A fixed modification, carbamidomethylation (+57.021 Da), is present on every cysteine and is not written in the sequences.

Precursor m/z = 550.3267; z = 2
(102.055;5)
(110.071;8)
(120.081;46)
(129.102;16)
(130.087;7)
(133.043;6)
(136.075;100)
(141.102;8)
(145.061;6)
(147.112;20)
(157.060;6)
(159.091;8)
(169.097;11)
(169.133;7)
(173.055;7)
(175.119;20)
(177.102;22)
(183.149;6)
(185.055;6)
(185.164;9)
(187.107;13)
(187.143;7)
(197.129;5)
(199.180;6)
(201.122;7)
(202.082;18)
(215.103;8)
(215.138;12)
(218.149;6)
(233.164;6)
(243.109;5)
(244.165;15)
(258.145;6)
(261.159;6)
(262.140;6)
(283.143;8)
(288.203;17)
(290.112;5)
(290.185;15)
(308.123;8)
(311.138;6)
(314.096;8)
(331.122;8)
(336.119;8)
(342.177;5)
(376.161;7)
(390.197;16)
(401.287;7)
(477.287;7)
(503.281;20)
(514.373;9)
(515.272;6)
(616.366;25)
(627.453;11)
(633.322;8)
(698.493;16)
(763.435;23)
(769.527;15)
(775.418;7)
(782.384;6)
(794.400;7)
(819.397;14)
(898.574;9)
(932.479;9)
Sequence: SNEAALILIR
Probability: 0.99
Modifications: none; Molecular formula: C48H86N14O15; Explained intensity: 20%; Bond coverage: 8 of 9; Order not fixed by the main ion series: S1-N2
Peak labels:
175.12	y1
202.08	b2
288.20	y2
698.49	y6
769.53	y7
627.45	y5
898.57	y8
514.37	y4
314.10	b3-NH3
331.12	b3
401.29	y3
185.06	b2-NH3
102.06	imm E

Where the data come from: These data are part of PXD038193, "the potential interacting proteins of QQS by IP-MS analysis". Taxonomy: Arabidopsis thaliana. Conditions of this sample: material: anthers; time: flower stage 12-15; genotype: wild type; extract: anti-FLAG immunoprecipitation. Digested with trypsin. Fragmentation was carried out by HCD, with LTQ as the instrument.